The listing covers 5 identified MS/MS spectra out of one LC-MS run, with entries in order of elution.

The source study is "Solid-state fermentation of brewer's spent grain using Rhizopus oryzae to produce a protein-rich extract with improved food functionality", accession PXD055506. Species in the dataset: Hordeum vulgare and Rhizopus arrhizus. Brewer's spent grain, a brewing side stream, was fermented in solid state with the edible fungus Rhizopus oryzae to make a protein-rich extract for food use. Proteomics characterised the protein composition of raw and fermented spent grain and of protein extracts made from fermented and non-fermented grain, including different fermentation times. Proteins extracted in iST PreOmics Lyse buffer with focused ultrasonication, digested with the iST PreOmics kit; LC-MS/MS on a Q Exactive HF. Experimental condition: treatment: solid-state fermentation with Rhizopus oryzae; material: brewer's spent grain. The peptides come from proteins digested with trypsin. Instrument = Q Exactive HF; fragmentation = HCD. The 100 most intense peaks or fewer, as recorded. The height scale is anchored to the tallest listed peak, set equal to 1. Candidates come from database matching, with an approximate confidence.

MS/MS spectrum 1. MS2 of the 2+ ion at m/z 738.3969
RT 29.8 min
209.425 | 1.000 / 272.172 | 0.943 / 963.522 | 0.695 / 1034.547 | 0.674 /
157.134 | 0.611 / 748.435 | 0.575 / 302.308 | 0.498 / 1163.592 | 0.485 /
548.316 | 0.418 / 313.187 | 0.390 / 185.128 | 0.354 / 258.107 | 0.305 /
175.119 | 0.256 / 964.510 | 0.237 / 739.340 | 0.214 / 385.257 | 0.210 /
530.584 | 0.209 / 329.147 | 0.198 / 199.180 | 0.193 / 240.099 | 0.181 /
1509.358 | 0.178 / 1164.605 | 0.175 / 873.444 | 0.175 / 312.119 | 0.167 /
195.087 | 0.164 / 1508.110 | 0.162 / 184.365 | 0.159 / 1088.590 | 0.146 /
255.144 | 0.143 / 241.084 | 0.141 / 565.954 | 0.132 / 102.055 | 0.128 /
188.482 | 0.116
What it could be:
1. AIQEASQSIYIPR (confidence 0.99)
Chemical formula: C65H106N18O21 | Calculated mass: 1474.7780 Da | Error: +0.8 ppm | Bonds covered: 8 of 12
What each peak is: 102.06 immonium E, 157.13 a(2), 175.12 y(1), 185.13 b(2), 240.10 internal QE-18, 255.14 y(2)-17, 258.11 internal QE, 272.17 y(2), 313.19 b(3), 329.15 internal QEA, 385.26 y(3), 548.32 y(4), 748.44 y(6), 963.52 y(8), 1163.59 y(10), 1164.61 y(10) iso1

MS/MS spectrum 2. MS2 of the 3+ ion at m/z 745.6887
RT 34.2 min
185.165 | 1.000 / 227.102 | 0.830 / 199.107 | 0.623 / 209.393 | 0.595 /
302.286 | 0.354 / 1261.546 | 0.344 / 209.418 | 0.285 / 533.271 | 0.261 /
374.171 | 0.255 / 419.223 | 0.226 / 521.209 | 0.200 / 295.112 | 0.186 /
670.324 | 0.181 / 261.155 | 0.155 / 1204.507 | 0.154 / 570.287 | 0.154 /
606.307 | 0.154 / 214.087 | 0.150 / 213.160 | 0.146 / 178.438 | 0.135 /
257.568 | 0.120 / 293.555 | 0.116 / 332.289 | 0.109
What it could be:
1. VIPEFM[Oxidation]LQGGDFTNHNGTGGK (confidence 0.90)
Chemical formula: C97H147N27O32S | Calculated mass: 2234.0426 Da | Error: +0.7 ppm | Bonds covered: 6 of 20
What each peak is: 185.17 a(2), 213.16 b(2), 261.16 y(3), 374.17 internal PEF, 419.22 y(5), 533.27 y(6), 670.32 y(7), 1261.55 y(13)

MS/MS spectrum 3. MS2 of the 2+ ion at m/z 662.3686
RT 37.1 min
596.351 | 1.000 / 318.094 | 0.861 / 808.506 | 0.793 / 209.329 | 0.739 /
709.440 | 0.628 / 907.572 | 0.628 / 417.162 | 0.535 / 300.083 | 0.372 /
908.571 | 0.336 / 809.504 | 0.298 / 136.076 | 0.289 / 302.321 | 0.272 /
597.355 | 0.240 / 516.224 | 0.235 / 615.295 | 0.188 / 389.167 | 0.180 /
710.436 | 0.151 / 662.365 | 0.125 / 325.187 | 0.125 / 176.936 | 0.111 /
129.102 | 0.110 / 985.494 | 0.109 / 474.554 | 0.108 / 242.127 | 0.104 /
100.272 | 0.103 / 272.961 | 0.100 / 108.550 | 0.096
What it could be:
1. DSDVVVIPAGVPR (confidence 0.90)
Chemical formula: C58H98N16O19 | Calculated mass: 1322.7194 Da | Error: +2.4 ppm | Bonds covered: 5 of 12
What each peak is: 300.08 b(3)-18, 318.09 b(3), 325.19 internal PAGV, 389.17 a(4), 417.16 b(4), 516.22 b(5), 596.35 y(6), 597.36 y(6) iso1, 615.30 b(6), 662.37 parent(2+), 709.44 y(7), 808.51 y(8), 809.50 y(8) iso1, 907.57 y(9), 908.57 y(9) iso1

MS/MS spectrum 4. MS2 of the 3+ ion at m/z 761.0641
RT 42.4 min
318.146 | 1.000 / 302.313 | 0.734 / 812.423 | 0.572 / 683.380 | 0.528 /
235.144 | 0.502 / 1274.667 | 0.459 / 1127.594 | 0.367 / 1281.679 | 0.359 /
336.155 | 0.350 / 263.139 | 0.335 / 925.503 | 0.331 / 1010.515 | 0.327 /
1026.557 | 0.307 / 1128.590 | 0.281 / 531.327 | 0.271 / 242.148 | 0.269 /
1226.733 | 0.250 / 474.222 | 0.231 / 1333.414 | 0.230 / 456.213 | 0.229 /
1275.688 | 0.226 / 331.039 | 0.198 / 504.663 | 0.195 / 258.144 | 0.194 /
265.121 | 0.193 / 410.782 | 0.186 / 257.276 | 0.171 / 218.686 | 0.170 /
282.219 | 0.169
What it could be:
1. ATYVVESTGVFTTIEGASAHLK (confidence 0.90)
Chemical formula: C102H161N25O34 | Calculated mass: 2280.1638 Da | Error: +2.9 ppm | Bonds covered: 7 of 21
What each peak is: 235.14 internal YV-28, 258.14 internal TGV, 263.14 internal YV, 318.15 b(3)-18, 336.16 b(3), 683.38 y(7), 812.42 y(8), 925.50 y(9), 1026.56 y(10), 1127.59 y(11), 1128.59 y(11) iso1, 1274.67 y(12)

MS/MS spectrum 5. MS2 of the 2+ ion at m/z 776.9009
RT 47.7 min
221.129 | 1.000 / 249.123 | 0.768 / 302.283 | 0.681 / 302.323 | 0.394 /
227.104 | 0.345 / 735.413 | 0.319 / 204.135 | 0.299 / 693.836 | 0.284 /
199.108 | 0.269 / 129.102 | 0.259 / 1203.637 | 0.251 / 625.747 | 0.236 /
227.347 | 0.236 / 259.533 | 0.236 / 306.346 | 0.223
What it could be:
1. TFTPEEISAM[Oxidation]ILGK (confidence 0.90)
Chemical formula: C69H113N15O23S | Calculated mass: 1551.7854 Da | Error: +1.2 ppm | Bonds covered: 4 of 13
What each peak is: 129.10 y(1)-18, 199.11 internal TP, 204.14 y(2), 221.13 a(2), 227.10 internal PE, 249.12 b(2), 735.41 y(7), 1203.64 y(11)